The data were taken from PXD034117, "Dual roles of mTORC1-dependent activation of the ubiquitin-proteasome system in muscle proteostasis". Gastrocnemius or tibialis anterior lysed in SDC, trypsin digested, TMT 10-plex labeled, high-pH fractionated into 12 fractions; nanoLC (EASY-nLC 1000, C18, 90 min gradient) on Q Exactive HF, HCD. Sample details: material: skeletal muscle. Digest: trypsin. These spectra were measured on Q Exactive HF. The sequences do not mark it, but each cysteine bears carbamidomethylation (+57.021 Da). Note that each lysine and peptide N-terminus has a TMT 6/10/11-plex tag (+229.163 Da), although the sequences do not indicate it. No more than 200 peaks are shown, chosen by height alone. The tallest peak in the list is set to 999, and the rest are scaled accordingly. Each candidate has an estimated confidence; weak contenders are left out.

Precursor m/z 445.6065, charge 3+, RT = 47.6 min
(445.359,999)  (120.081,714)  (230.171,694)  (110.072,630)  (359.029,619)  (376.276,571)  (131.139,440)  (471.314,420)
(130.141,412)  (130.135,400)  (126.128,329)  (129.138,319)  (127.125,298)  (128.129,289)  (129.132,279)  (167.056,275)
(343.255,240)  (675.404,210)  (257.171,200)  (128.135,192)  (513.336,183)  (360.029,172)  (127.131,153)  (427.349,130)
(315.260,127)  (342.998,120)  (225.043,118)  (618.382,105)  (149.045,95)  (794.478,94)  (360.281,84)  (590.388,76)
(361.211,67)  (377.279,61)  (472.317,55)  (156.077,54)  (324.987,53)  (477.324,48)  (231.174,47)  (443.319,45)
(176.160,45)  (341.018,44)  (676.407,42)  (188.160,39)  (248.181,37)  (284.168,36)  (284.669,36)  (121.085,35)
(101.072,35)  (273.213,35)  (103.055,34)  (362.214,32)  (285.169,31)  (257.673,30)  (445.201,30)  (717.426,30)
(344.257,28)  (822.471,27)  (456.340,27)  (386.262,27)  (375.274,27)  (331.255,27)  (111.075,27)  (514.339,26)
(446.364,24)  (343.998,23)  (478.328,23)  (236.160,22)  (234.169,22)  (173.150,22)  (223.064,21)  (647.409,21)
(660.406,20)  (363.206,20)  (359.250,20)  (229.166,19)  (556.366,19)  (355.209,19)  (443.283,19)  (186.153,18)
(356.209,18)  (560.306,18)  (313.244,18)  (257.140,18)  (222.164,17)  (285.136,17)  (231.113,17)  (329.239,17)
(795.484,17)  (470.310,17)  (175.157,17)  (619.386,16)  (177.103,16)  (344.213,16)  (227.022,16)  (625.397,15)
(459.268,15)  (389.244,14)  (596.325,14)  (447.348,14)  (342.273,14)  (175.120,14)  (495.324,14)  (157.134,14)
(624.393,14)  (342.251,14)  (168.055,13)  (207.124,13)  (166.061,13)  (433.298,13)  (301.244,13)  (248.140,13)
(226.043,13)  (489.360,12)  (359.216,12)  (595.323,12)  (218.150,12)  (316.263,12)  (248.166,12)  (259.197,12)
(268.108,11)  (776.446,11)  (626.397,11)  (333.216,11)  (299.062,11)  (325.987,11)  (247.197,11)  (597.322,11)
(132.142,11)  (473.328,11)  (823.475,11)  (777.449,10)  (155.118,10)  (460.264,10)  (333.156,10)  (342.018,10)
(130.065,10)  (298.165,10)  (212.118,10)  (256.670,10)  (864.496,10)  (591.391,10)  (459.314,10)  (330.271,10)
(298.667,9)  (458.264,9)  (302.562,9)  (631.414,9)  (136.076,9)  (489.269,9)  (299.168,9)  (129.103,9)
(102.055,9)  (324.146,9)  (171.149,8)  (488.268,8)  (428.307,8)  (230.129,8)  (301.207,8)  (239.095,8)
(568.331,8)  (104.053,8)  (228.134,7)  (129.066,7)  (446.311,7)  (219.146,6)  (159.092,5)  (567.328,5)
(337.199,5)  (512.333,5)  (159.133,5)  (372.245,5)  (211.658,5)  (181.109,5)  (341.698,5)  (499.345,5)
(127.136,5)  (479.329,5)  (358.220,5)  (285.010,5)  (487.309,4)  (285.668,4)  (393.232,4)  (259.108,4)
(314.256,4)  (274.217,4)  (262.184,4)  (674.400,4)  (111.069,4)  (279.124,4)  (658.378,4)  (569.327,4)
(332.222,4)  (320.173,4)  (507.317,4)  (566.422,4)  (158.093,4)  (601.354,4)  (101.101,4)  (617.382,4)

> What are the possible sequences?
* IQFGFHK (prob. 0.99)

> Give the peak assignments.
immonium Q: 101.072
immonium H: 110.072
immonium H 13C: 111.075
immonium F: 120.081
immonium F 13C: 121.085
reporter ion: 126.128
reporter ion: 127.125
reporter ion: 127.131
reporter ion: 127.136
reporter ion: 128.129
reporter ion: 128.135
reporter ion: 129.132
reporter ion: 129.138
reporter ion: 130.135
reporter ion: 130.141
reporter ion: 131.139
reporter ion 13C: 132.142
whole tag: 230.171
whole tag 13C: 231.174
internal FH-CO: 257.140
y2++: 257.171
y2++ 13C: 257.673
internal FH: 285.136
a1: 315.260
a1 13C: 316.263
internal QFG: 333.156
b1: 343.255
b1 13C: 344.257
y4++: 359.216
y1-NH3: 359.250
y1: 376.276
y1 13C: 377.279
a2: 443.319
b2: 471.314
b2 13C: 472.317
y6-NH3++: 488.268
y2-H2O: 495.324
y2: 513.336
y2 13C: 514.339
a3: 590.388
a3 13C: 591.391
b3-NH3: 601.354
b3: 618.382
b3 13C: 619.386
a4: 647.409
b4-NH3: 658.378
y3: 660.406
b4: 675.404
b4 13C: 676.407
y4: 717.426
a5: 794.478
a5 13C: 795.484
b5: 822.471
b5 13C: 823.475
y5: 864.496

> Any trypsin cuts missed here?
The peptide contains none.

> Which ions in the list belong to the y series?
y1, y2, y3, y4 and y5.